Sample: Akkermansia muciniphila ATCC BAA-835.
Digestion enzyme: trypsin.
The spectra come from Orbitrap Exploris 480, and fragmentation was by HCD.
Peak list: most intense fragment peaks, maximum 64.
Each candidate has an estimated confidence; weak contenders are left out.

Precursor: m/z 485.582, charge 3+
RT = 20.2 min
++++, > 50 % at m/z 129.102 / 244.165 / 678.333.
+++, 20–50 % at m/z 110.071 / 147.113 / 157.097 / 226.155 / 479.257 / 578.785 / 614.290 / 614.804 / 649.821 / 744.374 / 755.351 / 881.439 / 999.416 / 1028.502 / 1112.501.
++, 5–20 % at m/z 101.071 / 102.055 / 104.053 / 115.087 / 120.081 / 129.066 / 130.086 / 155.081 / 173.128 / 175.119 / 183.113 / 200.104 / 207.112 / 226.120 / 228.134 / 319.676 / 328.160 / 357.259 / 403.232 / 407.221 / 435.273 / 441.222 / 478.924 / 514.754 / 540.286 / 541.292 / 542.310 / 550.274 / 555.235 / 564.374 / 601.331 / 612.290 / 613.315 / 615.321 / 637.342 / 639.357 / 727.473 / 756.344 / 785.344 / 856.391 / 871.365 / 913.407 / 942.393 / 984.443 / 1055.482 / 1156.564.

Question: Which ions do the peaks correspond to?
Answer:
| m/z | ion |
|---|---|
| 147.11 | y1 |
| 244.17 | y2 |
| 744.37 | y6 |
| 881.44 | y7 |
| 441.22 | y7²⁺ |
| 1028.50 | y8 |
| 514.75 | y8²⁺ |
| 550.27 | y9²⁺ |
| 1156.56 | y10 |
| 578.79 | y10²⁺ |
| 649.82 | y12²⁺ |
| 678.33 | y13²⁺ |
| 157.10 | b2 |
| 228.13 | b3 |
| 130.09 | y1-NH3 |
| 226.16 | y2-H2O |
| 129.10 | a2 |
| 101.07 | internal GA-CO |
| 129.07 | internal GA |
| 200.10 | internal GAA |
| 102.06 | Imm-E |
| 110.07 | Imm-H |
| 120.08 | Imm-F |

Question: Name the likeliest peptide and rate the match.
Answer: VGAAGAFHEEELPK [high, 99%]

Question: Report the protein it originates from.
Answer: MotA/TolQ/ExbB proton channel (Amuc_1238, B2URH8), residues 236 to 249.

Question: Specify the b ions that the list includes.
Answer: b2 and b3.

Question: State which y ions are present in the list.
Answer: y1, y2, y6, y7, y8, y9, y10, y12 and y13.